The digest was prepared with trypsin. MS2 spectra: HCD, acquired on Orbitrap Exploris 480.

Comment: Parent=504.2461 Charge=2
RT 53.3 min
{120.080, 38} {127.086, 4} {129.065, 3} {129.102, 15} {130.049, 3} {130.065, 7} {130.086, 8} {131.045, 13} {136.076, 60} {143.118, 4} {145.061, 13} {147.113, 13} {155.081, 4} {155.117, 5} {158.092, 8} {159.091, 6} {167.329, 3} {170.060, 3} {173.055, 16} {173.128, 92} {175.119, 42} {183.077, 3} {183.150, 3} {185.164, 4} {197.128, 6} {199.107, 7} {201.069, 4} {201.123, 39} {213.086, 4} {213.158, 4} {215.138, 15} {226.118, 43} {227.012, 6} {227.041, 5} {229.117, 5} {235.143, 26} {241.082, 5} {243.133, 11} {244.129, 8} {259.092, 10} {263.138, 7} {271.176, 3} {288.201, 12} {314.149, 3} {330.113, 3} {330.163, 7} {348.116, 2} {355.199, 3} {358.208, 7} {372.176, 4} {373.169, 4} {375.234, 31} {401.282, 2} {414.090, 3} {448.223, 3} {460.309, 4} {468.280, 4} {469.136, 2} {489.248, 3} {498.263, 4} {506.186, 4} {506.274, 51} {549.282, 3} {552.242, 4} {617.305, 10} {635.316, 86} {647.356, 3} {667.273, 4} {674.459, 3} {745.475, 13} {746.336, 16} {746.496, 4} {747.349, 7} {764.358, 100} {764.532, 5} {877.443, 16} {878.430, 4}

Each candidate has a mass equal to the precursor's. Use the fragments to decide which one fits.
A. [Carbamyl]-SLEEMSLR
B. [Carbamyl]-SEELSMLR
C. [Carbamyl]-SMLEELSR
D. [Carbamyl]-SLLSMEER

Answer: A ([Carbamyl]-SLEEMSLR). Totals of matched b and y ions: 10 for A, 5 for B, 5 for C and 5 for D.

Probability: 0.90
Explained peaks: y6 (764.358) | int(SL-CO) (173.128) | y5 (635.316) | y4 (506.274) | b2-H2O (226.118) | y1 (175.119) | int(SL) (201.123) | y3 (375.234) | y7 (877.443) | int(LE-CO) (215.138) | b1 (131.045) | y2 (288.201) | int(LE) (243.133) | int(EE) (259.092) | y5-H2O (617.305) | y1-NH3 (158.092) | b2 (244.129) | y3-NH3 (358.208) | int(EE-H2O) (241.082) | int(LEE) (372.176) | b3 (373.169) | y2-NH3 (271.176) | y4-NH3 (489.248)